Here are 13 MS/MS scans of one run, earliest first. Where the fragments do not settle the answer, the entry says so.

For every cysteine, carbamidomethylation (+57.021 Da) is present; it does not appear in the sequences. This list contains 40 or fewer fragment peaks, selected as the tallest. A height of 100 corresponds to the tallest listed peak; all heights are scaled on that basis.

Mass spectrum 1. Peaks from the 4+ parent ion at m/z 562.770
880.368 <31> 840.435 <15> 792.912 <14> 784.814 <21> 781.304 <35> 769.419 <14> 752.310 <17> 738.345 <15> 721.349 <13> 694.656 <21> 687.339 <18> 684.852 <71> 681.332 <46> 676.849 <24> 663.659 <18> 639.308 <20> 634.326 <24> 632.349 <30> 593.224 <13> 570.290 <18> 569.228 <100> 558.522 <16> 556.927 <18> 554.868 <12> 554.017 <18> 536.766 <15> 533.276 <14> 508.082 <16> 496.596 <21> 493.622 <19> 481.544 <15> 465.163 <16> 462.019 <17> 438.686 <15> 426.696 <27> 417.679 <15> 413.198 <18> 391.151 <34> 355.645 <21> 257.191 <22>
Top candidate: STQHDPDVTQEQIHEDIKK
Est. probability: 90%
Measured neutral mass: 2247.051 Da
Identified fragments: 391.151 = b(7)^2, 413.198 = internal PDVT, 558.522 = precursor-NH3^4, 569.228 = b(5), 570.290 = y(9)^2, 632.349 = y(5), 634.326 = y(10)^2, 684.852 = y(11)^2, 687.339 = y(17)^3, 769.419 = y(6), 781.304 = b(7), 840.435 = y(14)^2, 880.368 = b(8)

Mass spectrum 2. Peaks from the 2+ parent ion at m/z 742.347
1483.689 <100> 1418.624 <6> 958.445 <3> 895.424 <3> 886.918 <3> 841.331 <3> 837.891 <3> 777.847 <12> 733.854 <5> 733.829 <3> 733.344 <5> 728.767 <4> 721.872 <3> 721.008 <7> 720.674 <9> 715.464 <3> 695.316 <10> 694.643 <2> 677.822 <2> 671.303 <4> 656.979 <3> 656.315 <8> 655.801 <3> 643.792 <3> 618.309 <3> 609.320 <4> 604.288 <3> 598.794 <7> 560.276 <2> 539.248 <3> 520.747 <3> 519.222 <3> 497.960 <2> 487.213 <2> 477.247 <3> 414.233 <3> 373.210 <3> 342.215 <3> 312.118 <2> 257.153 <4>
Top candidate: ATDINEHVDDINK
Est. probability: 55%
Next best: none of these, probability 45%
Measured neutral mass: 1482.679 Da
Identified fragments: 598.794 = y(10)^2, 604.288 = y(5), 656.315 = y(11)^2, 733.344 = precursor-H2O^2, 733.829 = precursor-NH3^2

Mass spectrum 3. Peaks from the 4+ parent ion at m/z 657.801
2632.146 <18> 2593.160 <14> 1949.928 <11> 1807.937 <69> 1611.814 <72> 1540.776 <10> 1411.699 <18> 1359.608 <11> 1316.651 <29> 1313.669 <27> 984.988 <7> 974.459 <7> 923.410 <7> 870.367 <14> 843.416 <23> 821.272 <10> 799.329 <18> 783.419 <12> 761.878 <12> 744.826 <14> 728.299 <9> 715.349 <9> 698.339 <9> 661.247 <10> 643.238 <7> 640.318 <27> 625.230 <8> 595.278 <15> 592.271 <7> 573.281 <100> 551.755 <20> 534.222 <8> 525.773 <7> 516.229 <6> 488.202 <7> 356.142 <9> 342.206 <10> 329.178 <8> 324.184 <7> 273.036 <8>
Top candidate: [Carbamyl]-EVEEMCPVAQGVHHGAAPIPEEAK
Est. probability: 30%
Next best: none of these, probability 70%
Measured neutral mass: 2627.175 Da
Identified fragments: 329.178 = y(3)-H2O, 356.142 = internal PEE, 573.281 = y(5), 643.238 = b(5)-H2O, 661.247 = b(5), 761.878 = y(15)-H2O^2, 783.419 = y(7), 821.272 = b(6), 923.410 = b(17)^2, 1540.776 = y(15), 1611.814 = y(16), 1807.937 = y(18), 1949.928 = y(19)-H2O

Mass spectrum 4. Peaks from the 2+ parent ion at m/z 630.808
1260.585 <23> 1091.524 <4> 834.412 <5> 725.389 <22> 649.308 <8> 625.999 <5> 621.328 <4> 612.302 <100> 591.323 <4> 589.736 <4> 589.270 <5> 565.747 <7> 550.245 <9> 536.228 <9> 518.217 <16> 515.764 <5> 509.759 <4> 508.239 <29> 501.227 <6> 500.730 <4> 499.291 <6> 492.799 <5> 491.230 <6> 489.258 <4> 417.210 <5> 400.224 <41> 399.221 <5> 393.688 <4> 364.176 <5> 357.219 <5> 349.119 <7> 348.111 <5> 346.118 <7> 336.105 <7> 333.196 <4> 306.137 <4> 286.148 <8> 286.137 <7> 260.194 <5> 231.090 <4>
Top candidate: AVDSYIPDPQR
Est. probability: 80%
Next best: none of these, probability 20%
Measured neutral mass: 1259.601 Da
Identified fragments: 286.137 = b(3), 286.148 = y(2)-NH3, 400.224 = y(3), 518.217 = b(5)-H2O, 536.228 = b(5), 612.302 = y(5), 649.308 = b(6), 725.389 = y(6)

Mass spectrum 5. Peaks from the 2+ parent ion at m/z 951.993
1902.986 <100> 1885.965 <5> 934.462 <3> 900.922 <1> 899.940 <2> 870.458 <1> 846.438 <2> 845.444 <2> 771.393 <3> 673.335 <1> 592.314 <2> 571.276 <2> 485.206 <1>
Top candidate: NVKDNTVVVENVNMVTK
Est. probability: 90%
Measured neutral mass: 1901.971 Da
Identified fragments: 571.276 = b(5), 592.314 = y(5), 771.393 = b(7), 845.444 = y(15)^2, 870.458 = b(8), 934.462 = y(8), 1902.986 = precursor

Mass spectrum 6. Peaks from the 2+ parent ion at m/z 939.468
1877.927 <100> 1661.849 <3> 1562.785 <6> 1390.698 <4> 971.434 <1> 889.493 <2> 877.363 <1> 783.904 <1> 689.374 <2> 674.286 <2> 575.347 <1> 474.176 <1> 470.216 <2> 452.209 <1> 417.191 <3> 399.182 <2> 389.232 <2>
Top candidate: DTVTAGEDSITVDGKEIK
Est. probability: 90%
Measured neutral mass: 1876.921 Da
Identified fragments: 389.232 = y(3), 399.182 = b(4)-H2O, 417.191 = b(4), 470.216 = b(5)-H2O, 674.286 = b(7), 689.374 = y(6), 889.493 = y(8), 971.434 = b(10)-H2O, 1390.698 = y(13), 1562.785 = y(15), 1661.849 = y(16), 1877.927 = precursor

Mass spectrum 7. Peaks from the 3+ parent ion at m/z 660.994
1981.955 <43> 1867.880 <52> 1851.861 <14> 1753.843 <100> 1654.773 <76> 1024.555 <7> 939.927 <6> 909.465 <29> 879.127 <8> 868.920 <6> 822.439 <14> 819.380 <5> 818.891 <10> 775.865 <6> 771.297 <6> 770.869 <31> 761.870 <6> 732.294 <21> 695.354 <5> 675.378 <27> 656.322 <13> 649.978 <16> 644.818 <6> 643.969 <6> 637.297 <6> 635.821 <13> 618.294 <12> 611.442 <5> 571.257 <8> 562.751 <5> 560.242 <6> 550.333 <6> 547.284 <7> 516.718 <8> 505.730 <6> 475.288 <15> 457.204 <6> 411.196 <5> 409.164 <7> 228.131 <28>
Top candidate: INVNTECQLSFAD[Methyl]ATRK
Est. probability: 40%
Next best: none of these, probability 60%
Measured neutral mass: 1979.960 Da
Identified fragments: 228.131 = b(2), 475.288 = y(4), 675.378 = y(6), 761.870 = y(13)-H2O^2, 770.869 = y(13)^2, 818.891 = y(14)-H2O^2, 819.380 = y(14)-NH3^2, 822.439 = y(7), 868.920 = y(15)-NH3^2, 909.465 = y(8), 1654.773 = y(14), 1753.843 = y(15), 1867.880 = y(16)

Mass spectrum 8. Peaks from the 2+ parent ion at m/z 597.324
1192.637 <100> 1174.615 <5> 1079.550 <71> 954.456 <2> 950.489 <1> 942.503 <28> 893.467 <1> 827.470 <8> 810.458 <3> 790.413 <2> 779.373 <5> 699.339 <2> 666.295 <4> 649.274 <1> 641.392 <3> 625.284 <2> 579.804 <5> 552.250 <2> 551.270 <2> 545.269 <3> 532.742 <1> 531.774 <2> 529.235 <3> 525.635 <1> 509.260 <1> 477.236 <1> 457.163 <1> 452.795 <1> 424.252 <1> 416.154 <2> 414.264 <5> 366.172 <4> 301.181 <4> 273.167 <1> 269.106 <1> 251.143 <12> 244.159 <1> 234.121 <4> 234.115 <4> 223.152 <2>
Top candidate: LHDWNILGPK picked at isotope +1
Est. probability: 99%
Measured neutral mass: 1192.633 Da (M+1 peak)
Identified fragments: 223.152 = a(2), 244.159 = y(2), 251.143 = b(2), 301.181 = y(3), 366.172 = b(3), 414.264 = y(4), 416.154 = internal DWN, 529.235 = internal DWNI, 531.774 = y(9)-NH3^2, 552.250 = b(4), 641.392 = y(6), 649.274 = b(5)-NH3, 666.295 = b(5), 779.373 = b(6), 827.470 = y(7), 942.503 = y(8), 1079.550 = y(9), 1192.637 = precursor

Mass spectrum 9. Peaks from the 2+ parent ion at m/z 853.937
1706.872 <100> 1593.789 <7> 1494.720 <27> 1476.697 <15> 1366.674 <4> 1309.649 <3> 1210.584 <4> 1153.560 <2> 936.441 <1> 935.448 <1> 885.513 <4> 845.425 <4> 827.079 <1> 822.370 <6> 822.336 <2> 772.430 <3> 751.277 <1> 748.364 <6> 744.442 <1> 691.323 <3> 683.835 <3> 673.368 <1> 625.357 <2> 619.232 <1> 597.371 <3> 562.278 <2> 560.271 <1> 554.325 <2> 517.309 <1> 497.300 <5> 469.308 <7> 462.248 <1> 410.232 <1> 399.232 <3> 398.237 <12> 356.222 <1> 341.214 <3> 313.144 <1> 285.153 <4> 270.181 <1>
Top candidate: LVQGVGAFIMEDDKGK
Est. probability: 99%
Measured neutral mass: 1705.859 Da
Identified fragments: 285.153 = internal VQG, 341.214 = b(3), 398.237 = b(4), 469.308 = a(5), 497.300 = b(5), 554.325 = b(6), 562.278 = y(5), 597.371 = a(7), 625.357 = b(7), 683.835 = y(13)^2, 691.323 = y(6), 744.442 = a(8), 772.430 = b(8), 822.370 = y(7), 845.425 = precursor-NH3^2, 885.513 = b(9), 935.448 = y(8), 1153.560 = y(10), 1210.584 = y(11), 1309.649 = y(12), 1366.674 = y(13), 1476.697 = y(14)-H2O, 1494.720 = y(14), 1593.789 = y(15), 1706.872 = precursor

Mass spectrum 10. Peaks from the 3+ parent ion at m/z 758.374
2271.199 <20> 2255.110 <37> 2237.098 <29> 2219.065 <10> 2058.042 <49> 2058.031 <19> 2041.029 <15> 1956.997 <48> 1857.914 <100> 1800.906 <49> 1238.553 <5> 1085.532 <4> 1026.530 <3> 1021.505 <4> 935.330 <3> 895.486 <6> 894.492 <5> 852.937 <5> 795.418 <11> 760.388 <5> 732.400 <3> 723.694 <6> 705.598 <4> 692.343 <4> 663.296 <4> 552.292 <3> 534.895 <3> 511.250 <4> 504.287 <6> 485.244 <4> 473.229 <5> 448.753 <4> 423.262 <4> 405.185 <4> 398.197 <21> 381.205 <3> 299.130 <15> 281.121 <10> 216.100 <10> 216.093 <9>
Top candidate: NTTVGPEQEYFLVDKELYK
Est. probability: 90%
Measured neutral mass: 2272.100 Da
Identified fragments: 216.100 = b(2), 299.130 = b(3)-H2O, 398.197 = b(4)-H2O, 423.262 = y(3), 473.229 = b(5), 504.287 = y(8)^2, 795.418 = y(6), 894.492 = y(7), 1800.906 = y(14), 1857.914 = y(15), 1956.997 = y(16), 2041.029 = y(17)-NH3, 2058.042 = y(17)

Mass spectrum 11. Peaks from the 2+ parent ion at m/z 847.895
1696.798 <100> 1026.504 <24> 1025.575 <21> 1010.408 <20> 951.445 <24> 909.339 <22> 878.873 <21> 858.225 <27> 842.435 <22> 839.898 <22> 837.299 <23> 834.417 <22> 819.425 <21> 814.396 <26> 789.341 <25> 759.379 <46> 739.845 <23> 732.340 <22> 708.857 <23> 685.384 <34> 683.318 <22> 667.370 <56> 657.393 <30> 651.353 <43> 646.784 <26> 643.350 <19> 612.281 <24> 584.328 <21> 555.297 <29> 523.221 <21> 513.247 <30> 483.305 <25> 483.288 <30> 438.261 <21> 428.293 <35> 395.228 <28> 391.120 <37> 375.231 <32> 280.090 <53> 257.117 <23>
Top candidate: LAQGITTPDEFIETC
Est. probability: 60%
Next best: none of these, probability 40%
Measured neutral mass: 1693.775 Da
Identified fragments: 483.288 = b(5), 657.393 = a(7), 667.370 = b(7)-H2O, 685.384 = b(7), 1010.408 = y(8), 1026.504 = b(10)

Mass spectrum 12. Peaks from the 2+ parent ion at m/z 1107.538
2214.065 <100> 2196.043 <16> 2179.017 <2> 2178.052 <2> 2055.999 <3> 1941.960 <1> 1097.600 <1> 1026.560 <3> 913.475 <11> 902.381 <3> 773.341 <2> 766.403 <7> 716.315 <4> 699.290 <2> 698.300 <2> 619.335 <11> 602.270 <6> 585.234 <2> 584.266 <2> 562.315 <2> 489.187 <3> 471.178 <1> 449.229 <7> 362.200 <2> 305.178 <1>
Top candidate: SANTDLNGENTAIFFGLSGTGK
Est. probability: 99%
Measured neutral mass: 2213.061 Da
Identified fragments: 305.178 = y(3), 362.200 = y(4), 449.229 = y(5), 471.178 = b(5)-H2O, 489.187 = b(5), 562.315 = y(6), 584.266 = b(6)-H2O, 602.270 = b(6), 619.335 = y(7), 698.300 = b(7)-H2O, 699.290 = b(7)-NH3, 716.315 = b(7), 766.403 = y(8), 773.341 = b(8), 902.381 = b(9), 913.475 = y(9), 1026.560 = y(10), 1097.600 = y(11), 1941.960 = y(19), 2055.999 = y(20)

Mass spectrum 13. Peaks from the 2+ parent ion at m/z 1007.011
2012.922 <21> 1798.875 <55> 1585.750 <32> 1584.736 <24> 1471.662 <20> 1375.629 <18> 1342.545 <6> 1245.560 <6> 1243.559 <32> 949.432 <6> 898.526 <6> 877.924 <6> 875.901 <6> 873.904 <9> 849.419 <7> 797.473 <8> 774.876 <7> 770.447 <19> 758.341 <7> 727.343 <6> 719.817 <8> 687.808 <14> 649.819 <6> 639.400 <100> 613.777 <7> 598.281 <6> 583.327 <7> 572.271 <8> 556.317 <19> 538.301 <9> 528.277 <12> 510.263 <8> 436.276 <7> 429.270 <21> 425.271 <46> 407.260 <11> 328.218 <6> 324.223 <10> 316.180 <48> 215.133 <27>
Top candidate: GAALSQNDNMLQMPIITPV
Est. probability: 90%
Measured neutral mass: 2012.007 Da
Identified fragments: 429.270 = y(4), 510.263 = b(6)-H2O, 528.277 = b(6), 639.400 = y(6), 770.447 = y(7), 1243.559 = b(12), 1471.662 = b(14), 1584.736 = b(15), 1585.750 = b(15) M+1, 1798.875 = b(17)

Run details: Digestion was done with trypsin.